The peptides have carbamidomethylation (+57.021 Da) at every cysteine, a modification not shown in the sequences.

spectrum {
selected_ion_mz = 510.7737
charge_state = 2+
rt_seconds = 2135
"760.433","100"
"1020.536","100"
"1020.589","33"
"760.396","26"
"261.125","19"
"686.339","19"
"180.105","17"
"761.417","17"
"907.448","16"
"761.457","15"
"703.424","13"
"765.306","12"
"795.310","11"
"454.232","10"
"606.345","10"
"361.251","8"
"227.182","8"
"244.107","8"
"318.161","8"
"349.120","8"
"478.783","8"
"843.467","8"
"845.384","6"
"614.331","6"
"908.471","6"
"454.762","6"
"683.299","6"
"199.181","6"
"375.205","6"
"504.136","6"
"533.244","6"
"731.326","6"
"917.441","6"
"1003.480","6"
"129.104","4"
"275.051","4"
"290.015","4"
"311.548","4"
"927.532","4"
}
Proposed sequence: IM[+15.9949]GPSASTIK
Estimated confidence: weak
Measured neutral mass: 1019.533 Da
Marked peaks: 129.104 [y(1)-H2O], 261.125 [b(2)], 361.251 [y(3)], 454.232 [y(9)²⁺], 606.345 [y(6)], 760.433 [y(8)], 907.448 [y(9)], 1020.536 [precursor]

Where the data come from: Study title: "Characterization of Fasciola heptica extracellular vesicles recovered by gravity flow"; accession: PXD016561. Material from Fasciola hepatica was analysed. Sample details: material: extracellular vesicles from excretory-secretory products; time: adult stage, 5 h culture; extract: gravity flow dialysis isolation. The sample was digested using trypsin.